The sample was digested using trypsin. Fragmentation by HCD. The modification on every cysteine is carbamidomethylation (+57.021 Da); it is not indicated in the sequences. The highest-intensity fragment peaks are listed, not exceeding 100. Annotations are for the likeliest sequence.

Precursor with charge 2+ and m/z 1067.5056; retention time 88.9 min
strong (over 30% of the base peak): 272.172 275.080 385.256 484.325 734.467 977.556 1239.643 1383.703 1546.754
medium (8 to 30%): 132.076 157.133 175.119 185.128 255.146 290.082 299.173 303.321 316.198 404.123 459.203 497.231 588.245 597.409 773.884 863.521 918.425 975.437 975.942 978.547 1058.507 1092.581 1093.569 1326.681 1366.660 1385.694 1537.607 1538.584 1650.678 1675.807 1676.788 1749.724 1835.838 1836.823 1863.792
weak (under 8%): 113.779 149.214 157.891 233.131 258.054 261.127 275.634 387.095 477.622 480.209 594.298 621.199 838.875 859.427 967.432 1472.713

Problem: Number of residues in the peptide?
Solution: Length: 18 residues.

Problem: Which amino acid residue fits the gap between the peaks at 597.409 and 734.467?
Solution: Gap 137.058: histidine (H), residue mass 137.059.

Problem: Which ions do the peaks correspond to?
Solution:
ion	m/z
y1 +R	175.12
y2 +P	272.17
y3 +L	385.26
y4 +V	484.33
y5 +L	597.41
y6 +H	734.47
y7 +E	863.52
y8 +N	977.56
y9 +D	1092.58
y10 +F	1239.64
y11 +S	1326.68
y12 +G	1383.70
y13 +Y	1546.75
y13^2+	773.88
y14 +E	1675.81
y15 +C	1835.84
y15^2+	918.43
y16^2+ +N	975.44
b2 +AI	185.13
b3 +N	299.17
b4 +C	459.20
b5 +E	588.25
b13	1537.61
b14 +L	1650.68
y2-NH3	255.15
y12-NH3	1366.66
a2	157.13
precursor-H2O^2+	1058.51
internal NC	275.08
internal CE	290.08
internal NCE	404.12
y16^2+ M+1	975.94

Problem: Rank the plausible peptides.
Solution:
1) AINCEYGSFDNEHLVLPR [99%]

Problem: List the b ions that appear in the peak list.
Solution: b2, b3, b4, b5, b13 and b14.

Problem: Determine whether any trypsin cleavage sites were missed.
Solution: None.